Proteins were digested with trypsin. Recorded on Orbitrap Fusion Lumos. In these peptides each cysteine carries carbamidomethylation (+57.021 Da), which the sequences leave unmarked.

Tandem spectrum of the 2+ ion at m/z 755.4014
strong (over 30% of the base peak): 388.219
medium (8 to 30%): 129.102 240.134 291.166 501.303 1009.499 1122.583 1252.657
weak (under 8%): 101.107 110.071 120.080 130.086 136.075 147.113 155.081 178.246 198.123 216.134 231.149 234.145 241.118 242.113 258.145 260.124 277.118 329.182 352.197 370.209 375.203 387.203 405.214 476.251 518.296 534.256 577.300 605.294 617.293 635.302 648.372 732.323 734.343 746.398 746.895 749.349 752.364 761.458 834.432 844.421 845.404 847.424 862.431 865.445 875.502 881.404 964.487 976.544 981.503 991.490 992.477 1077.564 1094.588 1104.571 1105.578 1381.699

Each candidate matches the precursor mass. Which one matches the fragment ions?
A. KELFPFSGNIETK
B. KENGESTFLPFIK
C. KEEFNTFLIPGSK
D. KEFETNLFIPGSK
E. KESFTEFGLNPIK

The answer is D. Matched b and y ions by option: 5 for A, 4 for B, 14 for C, 19 for D and 4 for E.

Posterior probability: 0.99
Ion assignments: 147.113 is y1 +K | 234.145 is y2 +S | 291.166 is y3 +G | 388.219 is y4 +P | 501.303 is y5 +I | 648.372 is y6 +F | 761.458 is y7 +L | 875.502 is y8 +N | 976.544 is y9 +T | 1252.657 is y11 +FE | 1381.699 is y12 +E | 258.145 is b2 +KE | 405.214 is b3 +F | 534.256 is b4 +E | 635.302 is b5 +T | 749.349 is b6 +N | 862.431 is b7 +L | 1009.499 is b8 +F | 1122.583 is b9 +I | 129.102 is y1-H2O | 130.086 is y1-NH3 | 216.134 is y2-H2O | 370.209 is y4-H2O | 240.134 is b2-H2O | 241.118 is b2-NH3 | 387.203 is b3-H2O | 617.293 is b5-H2O | 732.323 is b6-NH3 | 844.421 is b7-H2O | 845.404 is b7-NH3 | 991.490 is b8-H2O | 992.477 is b8-NH3 | 1104.571 is b9-H2O | 101.107 is a1 | 834.432 is a7 | 981.503 is a8 | 1094.588 is a9 | 746.398 is parent-H2O²⁺ | 746.895 is parent-NH3²⁺ | 155.081 is internal PG | 242.113 is internal PGS | 277.118 is internal EF | 329.182 is internal TNL | 375.203 is internal NLF | 476.251 is internal TNLF | 120.080 is immonium F